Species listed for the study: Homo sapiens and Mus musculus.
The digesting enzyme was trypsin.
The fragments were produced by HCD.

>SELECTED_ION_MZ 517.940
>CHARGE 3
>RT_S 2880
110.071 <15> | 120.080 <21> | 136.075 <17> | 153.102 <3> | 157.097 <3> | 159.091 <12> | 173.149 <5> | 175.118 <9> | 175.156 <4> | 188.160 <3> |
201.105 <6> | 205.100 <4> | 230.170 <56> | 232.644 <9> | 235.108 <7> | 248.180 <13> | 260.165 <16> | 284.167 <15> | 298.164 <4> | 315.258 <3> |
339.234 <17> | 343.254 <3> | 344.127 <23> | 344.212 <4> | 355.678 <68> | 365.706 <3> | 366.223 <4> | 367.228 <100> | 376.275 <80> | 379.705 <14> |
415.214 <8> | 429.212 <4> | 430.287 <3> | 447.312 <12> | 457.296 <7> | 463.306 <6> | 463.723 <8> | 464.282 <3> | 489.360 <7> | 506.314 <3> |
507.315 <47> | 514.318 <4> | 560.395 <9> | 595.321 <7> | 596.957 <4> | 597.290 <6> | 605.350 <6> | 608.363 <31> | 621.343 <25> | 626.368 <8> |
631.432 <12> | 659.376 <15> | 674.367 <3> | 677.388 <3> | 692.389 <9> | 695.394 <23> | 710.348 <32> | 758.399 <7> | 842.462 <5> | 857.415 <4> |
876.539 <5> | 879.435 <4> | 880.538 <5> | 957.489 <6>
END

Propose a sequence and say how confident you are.
[TMT6plex]-HPMDFSTMK[TMT6plex] (confidence 99%)

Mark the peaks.
Imm-H at 110.07; Imm-F at 120.08; whole tag at 230.17; b_2 2+ at 232.64; int. FS at 235.11; b_3 2+ at 298.16; a_1 at 339.23; int. PMD at 344.13; b_4 2+ at 355.68; b_1 at 367.23; y_1 at 376.28; b_5 2+ at 429.21; b_6-H2O 2+ at 463.72; b_2 at 464.28; y_2 at 507.32; b_3 at 595.32; y_3 at 608.36; y_4-H2O at 677.39; y_4 at 695.39; b_4 at 710.35; y_5 at 842.46; b_5 at 857.42; y_6 at 957.49